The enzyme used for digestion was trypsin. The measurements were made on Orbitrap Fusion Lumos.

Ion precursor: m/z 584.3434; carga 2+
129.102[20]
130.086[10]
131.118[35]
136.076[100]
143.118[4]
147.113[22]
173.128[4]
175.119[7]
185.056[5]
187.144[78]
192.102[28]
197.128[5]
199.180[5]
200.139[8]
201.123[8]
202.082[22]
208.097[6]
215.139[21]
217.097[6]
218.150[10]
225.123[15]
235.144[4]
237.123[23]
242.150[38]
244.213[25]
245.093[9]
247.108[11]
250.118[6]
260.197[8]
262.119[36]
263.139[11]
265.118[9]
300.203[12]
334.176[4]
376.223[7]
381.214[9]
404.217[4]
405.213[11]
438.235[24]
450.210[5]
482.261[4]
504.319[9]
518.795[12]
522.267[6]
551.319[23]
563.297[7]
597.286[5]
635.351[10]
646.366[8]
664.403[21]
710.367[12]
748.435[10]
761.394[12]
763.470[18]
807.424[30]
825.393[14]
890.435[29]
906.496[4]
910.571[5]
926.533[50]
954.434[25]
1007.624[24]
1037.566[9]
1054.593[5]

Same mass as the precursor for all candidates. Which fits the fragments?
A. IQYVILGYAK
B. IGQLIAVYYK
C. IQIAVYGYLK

A: IQYVILGYAK. Match counts for b and y ions: 11 for A, 2 for B and 5 for C.

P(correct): 99%
Peak assignments: 147.113 [y1]; 218.150 [y2]; 381.214 [y3]; 438.235 [y4]; 551.319 [y5]; 664.403 [y6]; 763.470 [y7]; 926.533 [y8]; 1054.593 [y9]; 242.150 [b2]; 405.213 [b3]; 129.102 [y1-H2O]; 130.086 [y1-NH3]; 200.139 [y2-H2O]; 201.123 [y2-NH3]; 1037.566 [y9-NH3]; 225.123 [b2-NH3]; 334.176 [internal LGY]; 376.223 [internal YVI]; 136.076 [Y immonium]
Apparently also in the isolation window: TLEDFLM[+15.9949]QR (2+, m/z 584.79): 175.119 [y1]; 215.139 [b2]; 450.210 [y3]; 563.297 [y4]; 710.367 [y5]; 825.393 [y6]; 954.434 [y7]